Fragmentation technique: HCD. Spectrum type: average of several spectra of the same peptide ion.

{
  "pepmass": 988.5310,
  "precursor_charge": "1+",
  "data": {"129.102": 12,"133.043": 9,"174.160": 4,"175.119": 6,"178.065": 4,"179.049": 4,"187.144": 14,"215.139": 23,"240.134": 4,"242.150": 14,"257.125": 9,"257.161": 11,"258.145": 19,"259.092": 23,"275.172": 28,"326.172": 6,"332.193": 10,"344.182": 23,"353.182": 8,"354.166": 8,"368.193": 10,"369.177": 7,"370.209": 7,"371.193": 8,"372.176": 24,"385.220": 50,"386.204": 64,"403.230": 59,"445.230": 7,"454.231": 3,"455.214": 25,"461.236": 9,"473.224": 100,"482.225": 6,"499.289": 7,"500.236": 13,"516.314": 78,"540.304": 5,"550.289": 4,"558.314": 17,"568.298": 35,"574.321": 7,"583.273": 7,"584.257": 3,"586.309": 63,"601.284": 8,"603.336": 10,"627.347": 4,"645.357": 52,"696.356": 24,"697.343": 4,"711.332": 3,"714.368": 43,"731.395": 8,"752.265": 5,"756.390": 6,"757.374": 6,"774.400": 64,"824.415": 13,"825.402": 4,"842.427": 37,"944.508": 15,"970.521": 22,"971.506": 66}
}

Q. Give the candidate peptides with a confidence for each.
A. TIEELQQK
Confidence: 99%

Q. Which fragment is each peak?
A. y1-H2O = 129.10, a2 = 187.14, b2 = 215.14, int(LQ) = 242.15, int(QQ) = 257.13, y2-H2O = 257.16, int(EE) = 259.09, y2 = 275.17, b3 = 344.18, int(ELQ-H2O) = 353.18, int(IEE-H2O) = 354.17, int(LQQ) = 370.21, int(ELQ) = 371.19, int(IEE) = 372.18, y3-H2O = 385.22, y3 = 403.23, a4 = 445.23, b4-H2O = 455.21, b4 = 473.22, y4-NH3 = 499.29, int(EELQ) = 500.24, y4 = 516.31, a5 = 558.31, b5-H2O = 568.30, b5 = 586.31, y5-H2O = 627.35, y5 = 645.36, b6-H2O = 696.36, b6-NH3 = 697.34, b6 = 714.37, y6-H2O = 756.39, y6-NH3 = 757.37, y6 = 774.40, b7-H2O = 824.42, b7-NH3 = 825.40, b7 = 842.43, precursor-H2O = 970.52, precursor-NH3 = 971.51

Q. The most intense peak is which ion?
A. What appears at m/z 473.224 is b4, namely the first 4 residues (TIEE), charge 1+.

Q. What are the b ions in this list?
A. b2, b3, b4, b5, b6 and b7.